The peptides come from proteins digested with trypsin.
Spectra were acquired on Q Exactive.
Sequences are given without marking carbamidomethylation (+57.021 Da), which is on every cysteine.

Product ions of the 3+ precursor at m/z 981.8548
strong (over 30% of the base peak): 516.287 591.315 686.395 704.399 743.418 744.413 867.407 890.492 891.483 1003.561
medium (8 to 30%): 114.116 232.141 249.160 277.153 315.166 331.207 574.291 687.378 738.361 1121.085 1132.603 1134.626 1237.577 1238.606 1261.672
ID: IYISNLPPDVTVEELQELFGGIGQVGR
Posterior probability: 0.90
Chemical formula: C133H211N33O42; Backbone bonds with an ion: 12 of 26
Peak labels:
743.418	y8+
890.492	y9+
516.287	y5+
704.399	b6+
686.395	y7+
1003.561	y10+
591.315	b5+
232.141	y2+
1132.603	y11+
277.153	b2+
315.166	internal ISN
687.378	y13++
249.160	a2+
574.291	b5-NH3+
331.207	y3+